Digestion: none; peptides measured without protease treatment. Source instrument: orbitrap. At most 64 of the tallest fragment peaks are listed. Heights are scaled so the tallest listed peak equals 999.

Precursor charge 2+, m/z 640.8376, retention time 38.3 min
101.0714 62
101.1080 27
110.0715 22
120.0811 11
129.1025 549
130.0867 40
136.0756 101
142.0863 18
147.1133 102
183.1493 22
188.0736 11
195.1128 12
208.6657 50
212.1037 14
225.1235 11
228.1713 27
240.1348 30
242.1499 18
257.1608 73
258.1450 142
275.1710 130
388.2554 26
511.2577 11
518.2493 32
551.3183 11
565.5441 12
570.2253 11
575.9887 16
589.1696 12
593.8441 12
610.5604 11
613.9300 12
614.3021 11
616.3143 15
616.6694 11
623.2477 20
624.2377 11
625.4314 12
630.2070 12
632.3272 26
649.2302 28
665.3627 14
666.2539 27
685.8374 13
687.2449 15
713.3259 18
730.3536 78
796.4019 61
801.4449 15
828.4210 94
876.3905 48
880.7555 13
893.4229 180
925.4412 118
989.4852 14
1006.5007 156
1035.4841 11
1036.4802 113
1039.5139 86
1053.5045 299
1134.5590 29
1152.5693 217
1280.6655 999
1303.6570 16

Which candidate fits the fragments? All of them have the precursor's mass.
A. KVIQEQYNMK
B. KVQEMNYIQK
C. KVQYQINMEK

B: KVQEMNYIQK. Compare the matched b and y ions: 5 for A, 15 for B and 6 for C.

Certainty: confident
Identified fragments:
| m/z | ion |
|---|---|
| 101.07 | immonium Q |
| 101.11 | a1 |
| 129.10 | y1-H2O |
| 130.09 | y1-NH3 |
| 136.08 | immonium Y |
| 147.11 | y1 |
| 228.17 | b2 |
| 242.15 | internal IQ |
| 257.16 | y2-H2O |
| 258.15 | y2-NH3 |
| 275.17 | y2 |
| 388.26 | y3 |
| 518.25 | y8-H2O 2+ |
| 551.32 | y4 |
| 616.31 | b5 |
| 632.33 | p-NH3 2+ |
| 665.36 | y5 |
| 713.33 | b6-NH3 |
| 730.35 | b6 |
| 796.40 | y6 |
| 876.39 | b7-NH3 |
| 893.42 | b7 |
| 925.44 | y7 |
| 989.49 | b8-NH3 |
| 1006.50 | b8 |
| 1035.48 | y8-H2O |
| 1036.48 | y8-NH3 |
| 1053.50 | y8 |
| 1134.56 | b9 |
| 1152.57 | y9 |
| 1280.67 | p |